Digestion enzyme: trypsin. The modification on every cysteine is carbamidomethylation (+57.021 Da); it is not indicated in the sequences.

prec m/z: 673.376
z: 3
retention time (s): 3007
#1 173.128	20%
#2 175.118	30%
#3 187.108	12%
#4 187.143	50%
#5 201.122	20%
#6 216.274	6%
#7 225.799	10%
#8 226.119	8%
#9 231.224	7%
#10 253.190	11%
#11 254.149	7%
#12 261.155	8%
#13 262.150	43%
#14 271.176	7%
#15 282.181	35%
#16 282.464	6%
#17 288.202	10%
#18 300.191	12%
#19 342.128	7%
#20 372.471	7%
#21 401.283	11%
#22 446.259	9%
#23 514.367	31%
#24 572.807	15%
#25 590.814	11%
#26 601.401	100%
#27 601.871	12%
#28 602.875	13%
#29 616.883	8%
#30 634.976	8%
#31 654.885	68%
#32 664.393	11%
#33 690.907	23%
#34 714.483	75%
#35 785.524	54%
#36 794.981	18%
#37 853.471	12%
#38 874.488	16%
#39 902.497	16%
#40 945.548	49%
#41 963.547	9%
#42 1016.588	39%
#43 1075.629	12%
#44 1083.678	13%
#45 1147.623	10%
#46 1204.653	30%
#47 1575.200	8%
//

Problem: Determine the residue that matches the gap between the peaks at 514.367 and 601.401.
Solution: The peaks are 87.034 apart, matching serine (S) with residue mass 87.032.

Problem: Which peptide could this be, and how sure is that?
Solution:
- VSIIGTGSVGMACAISILLR [99%]

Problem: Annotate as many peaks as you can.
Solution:
173.128  internal-SI-CO
175.118  y1
187.108  b2
201.122  internal-SI
271.176  y2-NH3
282.181  b3-H2O
288.202  y2
300.191  b3
401.283  y3
514.367  y4
601.401  y5
714.483  y6
785.524  y7
853.471  b10-H2O
945.548  y8
1016.588  y9
1147.623  y10
1204.653  y11

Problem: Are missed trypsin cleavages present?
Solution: None were missed.

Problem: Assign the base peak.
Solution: Peak at m/z 601.401, assigned y5: the last 5 residues (SILLR), charge 1+.

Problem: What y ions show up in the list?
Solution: y1, y2, y3, y4, y5, y6, y7, y8, y9, y10 and y11.

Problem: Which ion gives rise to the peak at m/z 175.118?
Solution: m/z 175.118 is y1: the last residue (R), charge 1+.